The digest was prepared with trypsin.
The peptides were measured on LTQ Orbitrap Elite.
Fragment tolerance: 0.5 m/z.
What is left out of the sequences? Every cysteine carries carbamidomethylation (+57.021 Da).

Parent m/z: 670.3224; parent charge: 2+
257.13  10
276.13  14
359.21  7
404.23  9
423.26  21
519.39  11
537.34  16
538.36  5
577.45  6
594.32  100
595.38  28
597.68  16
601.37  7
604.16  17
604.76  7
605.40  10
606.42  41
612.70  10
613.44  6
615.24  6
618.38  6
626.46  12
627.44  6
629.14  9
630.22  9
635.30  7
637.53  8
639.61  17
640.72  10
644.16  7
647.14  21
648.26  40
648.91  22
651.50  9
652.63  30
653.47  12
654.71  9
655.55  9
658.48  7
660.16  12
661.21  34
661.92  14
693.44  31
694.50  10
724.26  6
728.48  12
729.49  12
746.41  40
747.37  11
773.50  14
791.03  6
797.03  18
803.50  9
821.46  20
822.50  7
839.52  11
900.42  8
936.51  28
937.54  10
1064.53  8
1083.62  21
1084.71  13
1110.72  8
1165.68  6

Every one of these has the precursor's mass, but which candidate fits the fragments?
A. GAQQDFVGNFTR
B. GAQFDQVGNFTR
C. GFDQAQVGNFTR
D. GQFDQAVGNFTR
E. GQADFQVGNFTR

Answer: B (GAQFDQVGNFTR). Count the b and y ions that match: 13 for A, 17 for B, 12 for C, 11 for D and 15 for E.

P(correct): 99%
Labelled peaks: [(257.13, "b3"), (276.13, "y2"), (404.23, "b4"), (423.26, "y3"), (519.39, "b5 or y4-H2O"), (537.34, "y4"), (538.36, "y4 M+1"), (577.45, "y5-NH3"), (594.32, "y5"), (595.38, "y5 M+1"), (606.42, "y10²⁺"), (630.22, "b6-NH3"), (661.21, "parent-H2O²⁺"), (693.44, "y6"), (694.50, "y6 M+1"), (746.41, "b7"), (747.37, "b7 M+1"), (803.50, "b8 or y7-H2O"), (821.46, "y7"), (822.50, "y7 M+1"), (900.42, "b9-NH3"), (936.51, "y8"), (937.54, "y8 M+1"), (1064.53, "b10"), (1083.62, "y9"), (1084.71, "y9 M+1"), (1165.68, "b11")]